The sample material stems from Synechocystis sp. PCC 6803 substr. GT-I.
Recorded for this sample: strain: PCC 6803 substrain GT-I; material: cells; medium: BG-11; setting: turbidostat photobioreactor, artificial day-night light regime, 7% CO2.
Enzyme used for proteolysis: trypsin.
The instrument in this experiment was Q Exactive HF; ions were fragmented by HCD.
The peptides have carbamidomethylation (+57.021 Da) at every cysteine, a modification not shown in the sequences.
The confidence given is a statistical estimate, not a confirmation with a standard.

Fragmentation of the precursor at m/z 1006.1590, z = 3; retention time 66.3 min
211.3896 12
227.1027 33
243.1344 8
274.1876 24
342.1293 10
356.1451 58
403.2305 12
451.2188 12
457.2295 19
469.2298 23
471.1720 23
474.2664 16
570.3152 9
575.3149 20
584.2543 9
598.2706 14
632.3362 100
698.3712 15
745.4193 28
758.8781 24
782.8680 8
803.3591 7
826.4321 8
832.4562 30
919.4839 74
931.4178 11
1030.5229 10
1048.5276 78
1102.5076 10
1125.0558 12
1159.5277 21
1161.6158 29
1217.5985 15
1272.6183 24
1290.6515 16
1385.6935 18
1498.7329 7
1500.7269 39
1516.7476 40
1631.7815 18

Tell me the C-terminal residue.
Arginine, symbol R.

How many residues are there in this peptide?
The peptide is 28 residues long.

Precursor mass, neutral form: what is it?
Taking the proton mass 1.00728 off the m/z and then multiplying by 3 gives 3015.455 Da.

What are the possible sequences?
LLDDIQGAM(+15.99)EGLLDPEEIESSLGTAEVR (near certain)

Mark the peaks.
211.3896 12 unknown
227.1027 33 internal PE
243.1344 8 internal EI
274.1876 24 y2
342.1293 10 internal DPE
356.1451 58 internal PEE
403.2305 12 y3
451.2188 12 unknown
457.2295 19 b4
469.2298 23 internal PEEI
471.1720 23 internal DPEE
474.2664 16 y4
570.3152 9 b5
575.3149 20 y5
584.2543 9 unknown
598.2706 14 internal PEEIE
632.3362 100 y6
698.3712 15 b6
745.4193 28 y7
758.8781 24 y14++
782.8680 8 unknown
803.3591 7 unknown
826.4321 8 b8
832.4562 30 y8
919.4839 74 y9
931.4178 11 unknown
1030.5229 10 y10-H2O
1048.5276 78 y10
1102.5076 10 b10
1125.0558 12 unknown
1159.5277 21 b11
1161.6158 29 y11
1217.5985 15 unknown
1272.6183 24 b12
1290.6515 16 y12
1385.6935 18 b13
1498.7329 7 y14-H2O
1500.7269 39 b14
1516.7476 40 y14
1631.7815 18 y15

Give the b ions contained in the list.
b4, b5, b6, b8, b10, b11, b12, b13 and b14.

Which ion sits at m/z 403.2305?
The peak at m/z 403.2305 is y3: the last 3 residues (EVR), charge 1+.